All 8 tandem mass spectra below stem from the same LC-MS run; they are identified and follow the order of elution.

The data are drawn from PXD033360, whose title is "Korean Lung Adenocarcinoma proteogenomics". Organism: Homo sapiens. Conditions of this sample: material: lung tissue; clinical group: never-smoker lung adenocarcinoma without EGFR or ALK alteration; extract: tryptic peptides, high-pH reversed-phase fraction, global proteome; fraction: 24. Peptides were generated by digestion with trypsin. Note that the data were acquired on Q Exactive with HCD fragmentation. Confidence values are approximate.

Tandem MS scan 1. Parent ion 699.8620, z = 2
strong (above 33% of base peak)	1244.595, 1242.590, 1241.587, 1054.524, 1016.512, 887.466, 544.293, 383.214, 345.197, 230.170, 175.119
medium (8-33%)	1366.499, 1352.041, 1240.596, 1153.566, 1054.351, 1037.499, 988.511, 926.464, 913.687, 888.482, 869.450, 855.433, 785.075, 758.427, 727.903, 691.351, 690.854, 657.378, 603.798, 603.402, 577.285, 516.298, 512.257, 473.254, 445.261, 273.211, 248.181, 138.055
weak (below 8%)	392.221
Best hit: [TMT6plex]-DQALTEEHAR
Match confidence: high, 99%
Modified residues: a TMT 6/10/11-plex tag on the N-terminus; Chemical formula: C55[13C]4H96N17[15N]O21; Precursor mass error: -0.5 ppm; Intensity explained: 72%; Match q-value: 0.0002; Protein's organism: Homo sapiens
Assigned peaks:
- 175.12: y1
- 383.21: y3
- 512.26: y4
- 855.43: y7
- 926.46: y8
- 1054.52: y9
- 345.20: b1
- 473.25: b2
- 544.29: b3
- 657.38: b4
- 758.43: b5
- 887.47: b6
- 1016.51: b7
- 1153.57: b8
- 577.29: b8++
- 1037.50: y9-NH3
- 869.45: b6-H2O
- 603.80: b9-H2O++
- 445.26: a2
- 516.30: a3
- 988.51: a7
- 690.85: precursor-H2O++
- 691.35: precursor-NH3++
- 230.17: whole tag

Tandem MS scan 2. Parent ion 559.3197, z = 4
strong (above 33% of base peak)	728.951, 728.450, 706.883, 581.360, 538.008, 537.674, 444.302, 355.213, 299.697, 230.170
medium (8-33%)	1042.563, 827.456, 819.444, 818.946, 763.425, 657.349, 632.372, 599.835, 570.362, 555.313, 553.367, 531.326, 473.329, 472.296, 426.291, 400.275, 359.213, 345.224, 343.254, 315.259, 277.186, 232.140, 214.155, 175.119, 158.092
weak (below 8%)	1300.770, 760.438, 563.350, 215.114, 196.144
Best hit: [TMT6plex]-ITHQIVDRPGQQTSVIGR
Match confidence: high, 99%
Modified residues: a TMT 6/10/11-plex tag on the N-terminus; Chemical formula: C93[13C]4H165N30[15N]O29; Precursor mass error: +0.1 ppm; Intensity explained: 55%; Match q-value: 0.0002; Protein's organism: Homo sapiens
Assigned peaks:
- 175.12: y1
- 232.14: y2
- 345.22: y3
- 531.33: y5
- 632.37: y6
- 1042.56: y10
- 599.84: y11++
- 657.35: y12++
- 706.88: y13++
- 763.43: y14++
- 827.46: y15++
- 343.25: b1
- 444.30: b2
- 581.36: b3
- 355.21: b4++
- 158.09: y1-NH3
- 215.11: y2-NH3
- 818.95: y15-NH3++
- 426.29: b2-H2O
- 563.35: b3-H2O
- 315.26: a1
- 553.37: a3
- 230.17: whole tag
- 819.44: y15-NH3++ M+1

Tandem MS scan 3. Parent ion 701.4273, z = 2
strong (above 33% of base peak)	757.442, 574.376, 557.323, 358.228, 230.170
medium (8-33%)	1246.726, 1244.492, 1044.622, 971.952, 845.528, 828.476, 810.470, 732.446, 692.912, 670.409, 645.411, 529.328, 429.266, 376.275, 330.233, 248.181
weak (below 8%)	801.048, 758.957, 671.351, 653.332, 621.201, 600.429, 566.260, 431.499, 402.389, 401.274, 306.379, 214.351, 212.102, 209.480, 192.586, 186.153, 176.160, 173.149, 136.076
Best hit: [TMT6plex]-QAQLSAPTK[TMT6plex]
Match confidence: high, 99%
Modified residues: a TMT 6/10/11-plex tag on the N-terminus and a TMT 6/10/11-plex tag on K9; Chemical formula: C56[13C]8H110N14[15N]2O18; Precursor mass error: +0.5 ppm; Intensity explained: 76%; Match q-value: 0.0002; Protein's organism: Homo sapiens
Assigned peaks:
- 376.28: y1
- 574.38: y3
- 645.41: y4
- 732.45: y5
- 845.53: y6
- 1044.62: y8
- 358.23: b1
- 429.27: b2
- 557.32: b3
- 670.41: b4
- 757.44: b5
- 828.48: b6
- 810.47: b6-H2O
- 330.23: a1
- 401.27: a2
- 529.33: a3
- 692.91: precursor-NH3++
- 230.17: whole tag

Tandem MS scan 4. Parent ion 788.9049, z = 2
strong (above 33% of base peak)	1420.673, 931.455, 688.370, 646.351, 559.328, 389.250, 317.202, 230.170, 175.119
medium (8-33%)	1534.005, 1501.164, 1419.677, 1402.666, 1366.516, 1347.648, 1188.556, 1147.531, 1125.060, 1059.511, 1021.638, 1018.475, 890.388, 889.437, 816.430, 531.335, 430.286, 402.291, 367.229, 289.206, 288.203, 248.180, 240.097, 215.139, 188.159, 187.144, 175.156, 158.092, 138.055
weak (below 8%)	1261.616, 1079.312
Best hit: [TMT6plex]-SLEEQDQETLR
Match confidence: high, 99%
Modified residues: a TMT 6/10/11-plex tag on the N-terminus; Chemical formula: C62[13C]4H110N17[15N]O26; Precursor mass error: +0.6 ppm; Intensity explained: 70%; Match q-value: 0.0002; Protein's organism: Homo sapiens
Assigned peaks:
- 175.12: y1
- 288.20: y2
- 389.25: y3
- 646.35: y5
- 889.44: y7
- 1018.48: y8
- 1147.53: y9
- 317.20: b1
- 430.29: b2
- 559.33: b3
- 688.37: b4
- 816.43: b5
- 931.46: b6
- 1059.51: b7
- 1188.56: b8
- 158.09: y1-NH3
- 289.21: a1
- 402.29: a2
- 531.34: a3
- 187.14: int TL-CO
- 215.14: int TL
- 230.17: whole tag

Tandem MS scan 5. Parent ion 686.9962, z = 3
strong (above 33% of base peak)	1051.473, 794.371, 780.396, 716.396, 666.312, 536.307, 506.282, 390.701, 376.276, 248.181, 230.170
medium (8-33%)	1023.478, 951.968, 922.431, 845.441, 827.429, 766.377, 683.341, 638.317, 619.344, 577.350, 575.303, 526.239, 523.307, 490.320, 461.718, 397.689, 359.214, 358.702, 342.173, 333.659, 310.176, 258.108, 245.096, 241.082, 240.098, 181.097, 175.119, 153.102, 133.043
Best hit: [TMT6plex]-EFC[Carbamidomethyl]QQEVEPM[Oxidation]C[Carbamidomethyl]K[TMT6plex]
Match confidence: high, 99%
Modified residues: a TMT 6/10/11-plex tag on the N-terminus, carbamidomethylation on C3, oxidation on M10, carbamidomethylation on C11 and a TMT 6/10/11-plex tag on K12; Chemical formula: C81[13C]8H141N19[15N]2O28S3; Precursor mass error: +2.0 ppm; Intensity explained: 79%; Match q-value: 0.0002; Protein's organism: Homo sapiens
Assigned peaks:
- 376.28: y1
- 536.31: y2
- 683.34: y3
- 342.17: y3++
- 780.40: y4
- 390.70: y4++
- 359.21: b1
- 506.28: b2
- 666.31: b3
- 794.37: b4
- 922.43: b5
- 1051.47: b6
- 619.34: y3-CH4SO
- 310.18: y3-CH4SO++
- 333.66: y3-NH3++
- 716.40: y4-CH4SO
- 358.70: y4-CH4SO++
- 845.44: y5-CH4SO
- 638.32: a3
- 766.38: a4
- 1023.48: a6
- 240.10: int QE-H2O
- 245.10: int PM[Oxidation]
- 258.11: int QE
- 133.04: imm. C(cam)
- 230.17: whole tag

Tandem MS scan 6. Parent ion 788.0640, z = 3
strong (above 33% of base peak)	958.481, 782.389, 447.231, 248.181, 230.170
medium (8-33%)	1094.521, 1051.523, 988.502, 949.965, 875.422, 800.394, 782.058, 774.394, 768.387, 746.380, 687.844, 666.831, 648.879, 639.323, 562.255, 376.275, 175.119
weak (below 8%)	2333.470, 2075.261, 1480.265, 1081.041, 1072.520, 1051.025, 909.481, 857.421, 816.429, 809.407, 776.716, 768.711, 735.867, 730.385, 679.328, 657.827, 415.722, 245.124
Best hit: [TMT6plex]-WREEQMERLEALDANSR
Match confidence: high, 98%
Modified residues: a TMT 6/10/11-plex tag on the N-terminus; Chemical formula: C96[13C]4H161N30[15N]O33S; Precursor mass error: +0.1 ppm; Intensity explained: 63%; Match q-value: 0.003; Protein's organism: Homo sapiens
Assigned peaks:
- 175.12: y1
- 447.23: y4
- 562.26: y5
- 746.38: y7
- 875.42: y8
- 988.50: y9
- 415.72: b4++
- 687.84: b8++
- 1051.03: b15++
- 245.12: y2-NH3
- 679.33: b8-NH3++
- 735.87: b9-NH3++
- 800.39: b10-NH3++
- 949.97: b13-NH3++
- 782.06: precursor-H2O+++
- 782.39: precursor-NH3+++
- 230.17: whole tag
- 1051.52: b15++ M+1

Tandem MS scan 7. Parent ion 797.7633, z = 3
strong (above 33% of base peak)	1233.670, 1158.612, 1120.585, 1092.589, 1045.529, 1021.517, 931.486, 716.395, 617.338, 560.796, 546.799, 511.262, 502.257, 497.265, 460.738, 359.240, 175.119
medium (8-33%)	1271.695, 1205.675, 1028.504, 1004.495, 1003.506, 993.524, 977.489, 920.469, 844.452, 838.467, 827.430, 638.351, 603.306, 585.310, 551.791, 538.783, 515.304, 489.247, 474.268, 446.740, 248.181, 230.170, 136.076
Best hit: [TMT6plex]-RFEEETVLLNSQLEDAIR
Match confidence: high, 99%
Modified residues: a TMT 6/10/11-plex tag on the N-terminus; Chemical formula: C101[13C]4H172N27[15N]O35; Precursor mass error: +1.5 ppm; Intensity explained: 79%; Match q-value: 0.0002; Protein's organism: Homo sapiens
Assigned peaks:
- 175.12: y1
- 359.24: y3
- 474.27: y4
- 603.31: y5
- 716.40: y6
- 844.45: y7
- 931.49: y8
- 1045.53: y9
- 1158.61: y10
- 1271.70: y11
- 1003.51: y17++
- 920.47: b5
- 460.74: b5++
- 1021.52: b6
- 511.26: b6++
- 1120.59: b7
- 560.80: b7++
- 1233.67: b8
- 617.34: b8++
- 827.43: y7-NH3
- 1028.50: y9-NH3
- 1004.50: b6-NH3
- 502.26: b6-H2O++
- 551.79: b7-H2O++
- 993.52: a6
- 1092.59: a7
- 1205.68: a8
- 230.17: whole tag

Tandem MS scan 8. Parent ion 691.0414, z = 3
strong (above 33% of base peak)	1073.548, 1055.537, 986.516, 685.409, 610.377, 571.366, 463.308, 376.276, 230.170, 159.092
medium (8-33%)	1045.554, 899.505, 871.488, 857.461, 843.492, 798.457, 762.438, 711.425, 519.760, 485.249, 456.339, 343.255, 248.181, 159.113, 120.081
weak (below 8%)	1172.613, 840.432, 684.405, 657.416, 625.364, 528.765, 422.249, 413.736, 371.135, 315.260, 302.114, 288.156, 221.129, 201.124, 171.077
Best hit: [TMT6plex]-LLDNWDSVTSTFSK[TMT6plex]
Match confidence: high, 99%
Modified residues: a TMT 6/10/11-plex tag on the N-terminus and a TMT 6/10/11-plex tag on K14; Chemical formula: C88[13C]8H149N19[15N]2O29; Precursor mass error: -0.7 ppm; Intensity explained: 87%; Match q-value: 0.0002; Protein's organism: Homo sapiens
Assigned peaks:
- 376.28: y1
- 463.31: y2
- 610.38: y3
- 711.43: y4
- 798.46: y5
- 899.51: y6
- 343.26: b1
- 456.34: b2
- 571.37: b3
- 685.41: b4
- 871.49: b5
- 986.52: b6
- 1073.55: b7
- 1172.61: b8
- 1055.54: b7-H2O
- 315.26: a1
- 657.42: a4
- 843.49: a5
- 1045.55: a7
- 201.12: int VT
- 288.16: int SVT
- 302.11: int WD
- 120.08: imm. F
- 159.09: imm. W
- 230.17: whole tag